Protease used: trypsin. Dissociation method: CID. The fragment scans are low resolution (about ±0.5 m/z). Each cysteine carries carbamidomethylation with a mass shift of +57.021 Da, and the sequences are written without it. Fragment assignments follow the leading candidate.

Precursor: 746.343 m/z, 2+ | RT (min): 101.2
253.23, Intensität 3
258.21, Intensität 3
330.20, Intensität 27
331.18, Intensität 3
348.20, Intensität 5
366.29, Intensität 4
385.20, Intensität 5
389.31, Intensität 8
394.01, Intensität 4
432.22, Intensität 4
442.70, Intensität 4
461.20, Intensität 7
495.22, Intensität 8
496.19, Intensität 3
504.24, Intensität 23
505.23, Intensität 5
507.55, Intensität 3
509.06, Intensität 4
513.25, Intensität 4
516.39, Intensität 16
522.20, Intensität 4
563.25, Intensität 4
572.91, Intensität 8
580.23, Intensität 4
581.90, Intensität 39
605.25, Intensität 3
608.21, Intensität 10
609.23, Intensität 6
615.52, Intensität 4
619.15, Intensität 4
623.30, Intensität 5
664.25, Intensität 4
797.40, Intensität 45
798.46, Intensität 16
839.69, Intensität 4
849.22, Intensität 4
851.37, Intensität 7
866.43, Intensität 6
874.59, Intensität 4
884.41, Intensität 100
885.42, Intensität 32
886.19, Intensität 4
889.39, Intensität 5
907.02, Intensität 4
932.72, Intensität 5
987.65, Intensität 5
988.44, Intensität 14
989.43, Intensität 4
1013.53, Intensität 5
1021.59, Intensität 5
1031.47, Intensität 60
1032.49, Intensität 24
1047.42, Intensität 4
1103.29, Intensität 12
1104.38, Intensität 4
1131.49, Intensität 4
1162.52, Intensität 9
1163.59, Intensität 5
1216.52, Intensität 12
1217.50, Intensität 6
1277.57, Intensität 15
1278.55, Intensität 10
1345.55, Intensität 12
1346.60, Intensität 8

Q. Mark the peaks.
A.
* 389.31 = y3
* 504.24 = y4
* 797.40 = y7
* 884.41 = y8
* 442.70 = y8^2
* 1031.47 = y9
* 516.39 = y9^2
* 1162.52 = y10
* 581.90 = y10^2
* 1277.57 = y11
* 330.20 = b3
* 461.20 = b4
* 608.21 = b5
* 851.37 = b8
* 988.44 = b9
* 1103.29 = b10
* 1216.52 = b11
* 1345.55 = b12
* 258.21 = y2-18
* 623.30 = y5-18
* 866.43 = y8-18
* 1013.53 = y9-18
* 580.23 = a5
* 505.23 = y4 iso1
* 798.46 = y7 iso1
* 885.42 = y8 iso1
* 989.43 = b9 iso1
* 1032.49 = y9 iso1
* 1104.38 = b10 iso1
* 1163.59 = y10 iso1
* 1217.50 = b11 iso1
* 1278.55 = y11 iso1
* 1346.60 = b12 iso1

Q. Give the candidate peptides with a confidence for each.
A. DVDMFSGVHDIEK, 0.99

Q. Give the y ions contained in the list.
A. y3, y4, y7, y8, y9, y10 and y11.